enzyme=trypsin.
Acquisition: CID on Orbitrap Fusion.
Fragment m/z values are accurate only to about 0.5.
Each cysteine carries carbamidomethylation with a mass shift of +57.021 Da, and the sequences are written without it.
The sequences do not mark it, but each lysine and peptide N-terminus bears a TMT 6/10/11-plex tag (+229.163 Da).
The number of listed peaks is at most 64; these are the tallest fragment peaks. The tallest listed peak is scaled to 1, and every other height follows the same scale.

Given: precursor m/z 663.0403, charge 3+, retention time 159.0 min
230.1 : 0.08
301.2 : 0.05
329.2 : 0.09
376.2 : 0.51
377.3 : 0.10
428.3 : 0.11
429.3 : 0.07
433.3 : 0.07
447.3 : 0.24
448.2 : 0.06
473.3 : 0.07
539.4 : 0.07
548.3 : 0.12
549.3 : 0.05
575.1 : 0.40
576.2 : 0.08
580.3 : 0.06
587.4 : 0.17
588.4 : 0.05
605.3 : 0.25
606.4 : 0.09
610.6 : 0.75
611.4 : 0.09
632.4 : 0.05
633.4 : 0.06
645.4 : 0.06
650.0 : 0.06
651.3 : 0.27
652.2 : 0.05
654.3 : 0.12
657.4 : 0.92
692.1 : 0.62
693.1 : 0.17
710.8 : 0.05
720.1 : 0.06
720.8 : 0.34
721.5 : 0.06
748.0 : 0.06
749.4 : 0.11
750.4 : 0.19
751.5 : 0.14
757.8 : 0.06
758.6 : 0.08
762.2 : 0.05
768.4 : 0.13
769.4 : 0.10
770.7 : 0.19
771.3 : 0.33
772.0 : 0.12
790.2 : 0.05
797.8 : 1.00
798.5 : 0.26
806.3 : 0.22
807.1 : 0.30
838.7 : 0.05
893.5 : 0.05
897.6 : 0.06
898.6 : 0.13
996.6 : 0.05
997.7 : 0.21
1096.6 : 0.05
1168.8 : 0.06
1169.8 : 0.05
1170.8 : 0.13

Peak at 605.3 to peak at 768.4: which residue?
The separation is 163.1, consistent with tyrosine (Y) at residue mass 163.1.

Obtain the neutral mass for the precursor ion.
Evaluating 3 × (m/z − 1.00728) gives 1986.099 Da.

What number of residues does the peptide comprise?
16 amino acid residues.

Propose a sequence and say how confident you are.
AAMVFSALGAAYGTAK (near certain, 99%)

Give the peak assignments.
797.8 = b15-H2O++; 657.4 = precursor-H2O+++; 610.6 = b11++; 692.1 = b12++; 376.2 = y1+; 575.1 = b10++; 720.8 = b13++; 771.3 = b14++; 605.3 = y4+; 447.3 = y2+; 806.3 = b15++; 750.4 = y5-H2O+; 587.4 = y4-H2O+; 768.4 = y5+; 548.3 = y3+; 749.4 = b5+; 377.3 = y1+ isotope; 606.4 = y4+ isotope; 539.4 = b9++; 448.2 = y2+ isotope; 893.5 = y7-NH3+; 549.3 = y3+ isotope; 301.2 = b1+

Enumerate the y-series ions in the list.
y1, y2, y3, y4 and y5.

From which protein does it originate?
V-type proton ATPase 16 kDa proteolipid subunit c (ATP6V0C, P27449), residues 21 to 36.

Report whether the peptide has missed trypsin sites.
None present.